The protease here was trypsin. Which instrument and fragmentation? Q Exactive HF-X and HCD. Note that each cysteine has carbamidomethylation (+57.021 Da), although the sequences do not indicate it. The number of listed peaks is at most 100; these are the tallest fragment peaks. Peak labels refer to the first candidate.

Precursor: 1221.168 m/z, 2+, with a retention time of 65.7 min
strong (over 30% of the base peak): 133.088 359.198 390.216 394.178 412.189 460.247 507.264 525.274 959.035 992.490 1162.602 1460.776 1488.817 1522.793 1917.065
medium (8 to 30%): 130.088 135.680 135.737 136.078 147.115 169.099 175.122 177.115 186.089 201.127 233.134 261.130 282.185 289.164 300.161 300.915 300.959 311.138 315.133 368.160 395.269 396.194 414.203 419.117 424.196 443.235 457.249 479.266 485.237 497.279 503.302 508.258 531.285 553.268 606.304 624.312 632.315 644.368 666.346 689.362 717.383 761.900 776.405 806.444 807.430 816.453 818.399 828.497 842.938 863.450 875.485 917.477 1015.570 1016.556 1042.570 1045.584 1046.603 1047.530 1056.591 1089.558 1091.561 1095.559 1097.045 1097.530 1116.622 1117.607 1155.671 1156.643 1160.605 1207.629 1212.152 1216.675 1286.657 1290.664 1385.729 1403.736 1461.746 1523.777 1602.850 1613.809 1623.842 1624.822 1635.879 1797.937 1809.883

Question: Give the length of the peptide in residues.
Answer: Length: 23 residues.

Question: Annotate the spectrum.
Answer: {"y1": 147.115, "y3": 359.198, "y4": 460.247, "y5": 531.285, "y6": 644.368, "y8": 828.497, "y10": 1042.570, "y12": 1286.657, "y13": 1385.729, "y14": 1522.793, "y14++": 761.900, "y15": 1635.879, "y18": 1917.065, "y18++": 959.035, "y19++": 1015.570, "b3": 311.138, "b4": 412.189, "b5": 525.274, "b8": 806.444, "b10": 1056.591, "b11": 1155.671, "b15": 1613.809, "b15++": 807.430, "b16++": 842.938, "b17": 1797.937, "y1-NH3": 130.088, "y22-H2O++": 1156.643, "b4-H2O": 394.178, "b5-H2O": 507.264, "a5": 497.279, "precursor-H2O++": 1212.152, "internal PA": 169.099, "internal LPA": 282.185, "internal DAL": 300.161, "internal LPAI": 395.269}

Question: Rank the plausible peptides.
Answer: [Gln->pyro-Glu]-QAQTLPAILHVDEVDALLATPDK (99%)
Another precursor seems to contribute: M[Oxidation]IYTVTLNPAIDYIVEVNDLK, charge 2, m/z 1220.66; its peaks: b2 261.130, b3 424.196, b5 624.312, y6 717.383, y7 816.453, y10 1207.629, y13 1488.817, y14 1602.850